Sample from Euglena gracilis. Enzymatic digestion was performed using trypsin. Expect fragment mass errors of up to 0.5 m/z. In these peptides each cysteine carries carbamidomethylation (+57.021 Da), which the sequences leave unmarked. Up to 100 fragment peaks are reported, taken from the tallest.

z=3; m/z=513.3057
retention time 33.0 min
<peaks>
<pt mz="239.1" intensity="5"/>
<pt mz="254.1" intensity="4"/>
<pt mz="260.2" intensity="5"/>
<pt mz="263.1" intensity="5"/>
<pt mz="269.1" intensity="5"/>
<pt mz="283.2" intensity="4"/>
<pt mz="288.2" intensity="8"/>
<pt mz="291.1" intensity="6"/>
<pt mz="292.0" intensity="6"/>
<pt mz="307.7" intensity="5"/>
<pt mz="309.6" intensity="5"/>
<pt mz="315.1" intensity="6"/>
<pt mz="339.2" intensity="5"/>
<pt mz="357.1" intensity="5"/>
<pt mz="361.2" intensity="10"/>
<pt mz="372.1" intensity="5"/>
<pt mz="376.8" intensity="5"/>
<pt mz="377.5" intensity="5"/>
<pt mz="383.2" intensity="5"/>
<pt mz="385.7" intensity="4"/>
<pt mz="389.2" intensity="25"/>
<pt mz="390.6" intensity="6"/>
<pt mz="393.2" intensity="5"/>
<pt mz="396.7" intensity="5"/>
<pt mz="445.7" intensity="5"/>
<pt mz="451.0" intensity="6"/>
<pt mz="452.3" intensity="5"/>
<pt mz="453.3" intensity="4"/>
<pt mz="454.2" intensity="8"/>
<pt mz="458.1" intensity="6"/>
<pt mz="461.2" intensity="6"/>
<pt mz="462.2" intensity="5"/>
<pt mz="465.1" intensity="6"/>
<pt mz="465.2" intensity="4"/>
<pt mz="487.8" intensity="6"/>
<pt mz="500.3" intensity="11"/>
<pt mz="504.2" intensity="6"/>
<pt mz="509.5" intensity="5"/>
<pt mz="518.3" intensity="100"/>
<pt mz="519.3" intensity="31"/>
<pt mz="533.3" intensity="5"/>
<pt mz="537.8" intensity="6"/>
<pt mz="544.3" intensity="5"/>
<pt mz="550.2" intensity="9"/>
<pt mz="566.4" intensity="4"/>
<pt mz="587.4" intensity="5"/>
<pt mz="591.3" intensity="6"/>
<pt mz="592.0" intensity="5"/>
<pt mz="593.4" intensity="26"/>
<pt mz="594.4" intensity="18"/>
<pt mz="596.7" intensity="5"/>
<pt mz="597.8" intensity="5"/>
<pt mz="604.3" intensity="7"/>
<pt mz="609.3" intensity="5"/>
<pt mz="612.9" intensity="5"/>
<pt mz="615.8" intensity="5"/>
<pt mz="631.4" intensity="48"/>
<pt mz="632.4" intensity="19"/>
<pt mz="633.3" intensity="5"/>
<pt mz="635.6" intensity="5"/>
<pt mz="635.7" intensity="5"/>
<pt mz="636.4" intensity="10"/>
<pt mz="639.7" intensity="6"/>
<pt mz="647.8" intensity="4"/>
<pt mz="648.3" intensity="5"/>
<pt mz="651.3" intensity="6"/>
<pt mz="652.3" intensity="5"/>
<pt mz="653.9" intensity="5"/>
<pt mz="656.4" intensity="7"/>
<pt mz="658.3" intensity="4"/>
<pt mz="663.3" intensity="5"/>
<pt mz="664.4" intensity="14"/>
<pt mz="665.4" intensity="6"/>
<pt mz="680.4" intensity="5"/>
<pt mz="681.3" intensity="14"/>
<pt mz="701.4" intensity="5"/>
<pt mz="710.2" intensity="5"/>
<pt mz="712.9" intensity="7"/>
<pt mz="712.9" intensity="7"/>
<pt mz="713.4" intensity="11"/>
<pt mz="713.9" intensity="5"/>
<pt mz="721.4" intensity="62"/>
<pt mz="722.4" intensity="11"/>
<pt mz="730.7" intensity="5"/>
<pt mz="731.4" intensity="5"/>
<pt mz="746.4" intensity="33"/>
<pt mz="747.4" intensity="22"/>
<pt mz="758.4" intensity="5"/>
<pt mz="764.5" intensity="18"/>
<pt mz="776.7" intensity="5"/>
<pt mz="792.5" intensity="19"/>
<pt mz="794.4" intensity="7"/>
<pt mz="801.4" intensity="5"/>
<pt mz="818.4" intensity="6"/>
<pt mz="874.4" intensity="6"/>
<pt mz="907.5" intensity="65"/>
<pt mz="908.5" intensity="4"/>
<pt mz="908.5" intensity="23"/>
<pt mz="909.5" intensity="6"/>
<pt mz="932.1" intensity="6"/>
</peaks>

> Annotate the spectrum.
y2 +IR at 288.2; y3 +T at 389.2; y4 +E at 518.3; y5 +L at 631.4; y6 +D at 746.4; y8 +GA at 874.4; y13^2+ at 713.4; b3 +ILR at 383.2; b5 +PI at 593.4; b6 +A at 664.4; b7 +G at 721.4; b7^2+ at 361.2; b8 +A at 792.5; b9 +D at 907.5; b9^2+ at 454.2; y4-H2O at 500.3; a6 at 636.4; y4 iso1 at 519.3; y5 iso1 at 632.4; b6 iso1 at 665.4; b7 iso1 at 722.4; b9 iso1 at 908.5

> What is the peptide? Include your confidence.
{"ILRPIAGADLETIR": "very strong, 99%"}

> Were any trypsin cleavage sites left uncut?
No.

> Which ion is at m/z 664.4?
Assignment for m/z 664.4: b6, i.e. the first 6 residues (ILRPIA), charge 1+.

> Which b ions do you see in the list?
b3, b5, b6, b7, b8 and b9.

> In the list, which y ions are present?
y2, y3, y4, y5, y6, y8 and y13.